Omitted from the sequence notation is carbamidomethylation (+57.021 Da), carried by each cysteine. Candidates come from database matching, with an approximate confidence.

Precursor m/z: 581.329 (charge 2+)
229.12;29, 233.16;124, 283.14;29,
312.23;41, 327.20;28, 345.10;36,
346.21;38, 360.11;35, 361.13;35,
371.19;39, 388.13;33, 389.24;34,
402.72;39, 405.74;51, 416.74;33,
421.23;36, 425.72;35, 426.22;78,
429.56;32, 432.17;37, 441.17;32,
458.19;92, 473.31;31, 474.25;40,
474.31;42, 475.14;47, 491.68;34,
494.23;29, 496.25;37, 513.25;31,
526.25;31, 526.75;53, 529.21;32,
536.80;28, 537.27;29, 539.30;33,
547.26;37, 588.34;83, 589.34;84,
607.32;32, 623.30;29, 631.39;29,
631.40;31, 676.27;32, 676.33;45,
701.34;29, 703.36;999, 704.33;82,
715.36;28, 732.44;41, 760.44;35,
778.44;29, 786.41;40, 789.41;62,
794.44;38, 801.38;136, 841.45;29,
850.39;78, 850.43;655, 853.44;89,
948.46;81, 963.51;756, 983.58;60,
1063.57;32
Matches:
#1 VVIFN[+0.9840]DNLVK, 99%
PTMs: deamidation on N5
Elemental formula: C54H88N12O16
Monoisotopic mass: 1160.6441 Da
Intensity explained: 53%
Bonds covered: 5 of 9
Taxon: Caulobacter vibrioides
Neutral mass: 1160.643 Da
Order not shown by the fragments: N7-K10
Interpreted peaks:
b3 312.23
internal-NLV 327.20
internal-N[+0.9840]DN 345.10
y7 2+ 425.72
internal-N[+0.9840]DNL 458.19
y4 473.31
y5 588.34
y6 703.36
y7 850.43
y8 963.51

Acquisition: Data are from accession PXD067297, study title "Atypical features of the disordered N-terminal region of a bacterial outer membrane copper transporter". The sample material stems from Caulobacter vibrioides NA1000. Conditions of this sample: strain: NA1000; medium: PYE. Digestion was done with trypsin. Acquisition instrument: timsTOF Pro.